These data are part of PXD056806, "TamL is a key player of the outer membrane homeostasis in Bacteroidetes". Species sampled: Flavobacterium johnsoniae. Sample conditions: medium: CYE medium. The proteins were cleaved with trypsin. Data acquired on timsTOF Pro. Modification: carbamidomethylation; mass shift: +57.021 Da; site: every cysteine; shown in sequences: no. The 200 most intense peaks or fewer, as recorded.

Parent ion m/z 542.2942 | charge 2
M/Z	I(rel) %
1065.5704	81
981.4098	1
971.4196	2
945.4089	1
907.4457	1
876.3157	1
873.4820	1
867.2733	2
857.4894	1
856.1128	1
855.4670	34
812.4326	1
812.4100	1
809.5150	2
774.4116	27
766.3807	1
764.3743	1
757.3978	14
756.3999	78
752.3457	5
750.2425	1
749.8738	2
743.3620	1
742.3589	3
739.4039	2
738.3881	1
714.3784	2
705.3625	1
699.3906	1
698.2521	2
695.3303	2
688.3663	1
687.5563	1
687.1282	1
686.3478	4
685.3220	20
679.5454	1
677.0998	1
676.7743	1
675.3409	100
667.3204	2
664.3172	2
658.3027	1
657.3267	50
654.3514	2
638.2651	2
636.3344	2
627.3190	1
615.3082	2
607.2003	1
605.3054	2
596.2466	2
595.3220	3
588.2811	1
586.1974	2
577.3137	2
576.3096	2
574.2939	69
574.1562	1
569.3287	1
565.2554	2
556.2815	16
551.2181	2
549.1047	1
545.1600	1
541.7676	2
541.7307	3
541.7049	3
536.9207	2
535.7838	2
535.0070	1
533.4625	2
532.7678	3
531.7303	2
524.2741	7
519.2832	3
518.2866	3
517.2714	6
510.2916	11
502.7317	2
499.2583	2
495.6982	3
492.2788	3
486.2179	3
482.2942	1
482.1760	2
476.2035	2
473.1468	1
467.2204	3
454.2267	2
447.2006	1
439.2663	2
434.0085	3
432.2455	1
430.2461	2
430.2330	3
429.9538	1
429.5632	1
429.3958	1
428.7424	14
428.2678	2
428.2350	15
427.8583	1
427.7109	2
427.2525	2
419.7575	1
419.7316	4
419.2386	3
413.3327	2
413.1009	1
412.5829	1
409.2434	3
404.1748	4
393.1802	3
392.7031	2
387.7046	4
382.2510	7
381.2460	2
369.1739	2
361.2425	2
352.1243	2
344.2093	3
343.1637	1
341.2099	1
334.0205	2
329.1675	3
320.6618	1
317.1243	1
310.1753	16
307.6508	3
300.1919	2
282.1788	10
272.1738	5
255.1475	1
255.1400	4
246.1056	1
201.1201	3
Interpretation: unidentified
Precursor neutral mass: 1082.574 Da